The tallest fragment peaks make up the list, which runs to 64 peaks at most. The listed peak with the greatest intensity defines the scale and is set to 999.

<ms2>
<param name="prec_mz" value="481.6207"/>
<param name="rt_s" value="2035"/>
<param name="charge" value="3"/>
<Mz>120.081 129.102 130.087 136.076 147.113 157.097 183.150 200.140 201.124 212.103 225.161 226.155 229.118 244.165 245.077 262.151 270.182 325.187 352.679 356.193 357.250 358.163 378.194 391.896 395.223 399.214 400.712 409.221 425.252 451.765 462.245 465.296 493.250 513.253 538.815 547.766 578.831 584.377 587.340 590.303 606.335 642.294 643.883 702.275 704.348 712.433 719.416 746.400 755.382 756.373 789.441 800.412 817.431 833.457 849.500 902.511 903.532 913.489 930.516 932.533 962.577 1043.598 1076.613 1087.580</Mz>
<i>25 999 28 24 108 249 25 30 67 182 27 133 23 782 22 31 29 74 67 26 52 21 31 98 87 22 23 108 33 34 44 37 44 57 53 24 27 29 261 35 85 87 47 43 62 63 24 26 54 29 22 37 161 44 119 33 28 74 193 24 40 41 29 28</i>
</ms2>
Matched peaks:
y1 +K: 147.113
y2 +P: 244.165
y3 +L: 357.250
y5 +NL: 584.377
y6 +Q: 712.433
y7 +H: 849.500
y7^2+: 425.252
y8 +I: 962.577
y9 +N: 1076.613
y9^2+: 538.815
y10^2+ +P: 587.340
y10^3+: 391.896
y11^2+ +L: 643.883
b2 +GV: 157.097
b3 +L: 270.182
y1-NH3: 130.087
y2-H2O: 226.155
y10-NH3^2+: 578.831
a2: 129.102
internal PN: 212.103
internal LPN: 325.187
internal QNL: 356.193
internal PNIH: 462.245
internal NIHQ: 493.250
internal PNIHQ: 590.303
internal PNIHQN: 704.348
Putative peptide: GVLPNIHQNLLPK [99%]
PTMs: none; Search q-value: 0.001; Measured neutral mass: 1441.840 Da; Termini: one end was not made by the enzyme

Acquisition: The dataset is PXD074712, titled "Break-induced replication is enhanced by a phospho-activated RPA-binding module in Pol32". The study's record names Escherichia coli and Saccharomyces cerevisiae. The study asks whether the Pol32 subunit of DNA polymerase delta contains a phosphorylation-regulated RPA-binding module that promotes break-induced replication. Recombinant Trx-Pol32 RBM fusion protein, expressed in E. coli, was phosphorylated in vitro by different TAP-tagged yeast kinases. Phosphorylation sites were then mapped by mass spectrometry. Trx-Pol32 RBM kinase reactions were reduced with TCEP, alkylated with iodoacetamide, desalted, digested with trypsin, cleaned up on C18, with optional TiO2 phosphopeptide enrichment. nanoLC on PepMap Neo C18, Orbitrap Exploris 480 with FAIMS, DDA HCD. Proteins were proteolysed with trypsin. Fragmentation by HCD; spectra measured on Orbitrap Exploris 480.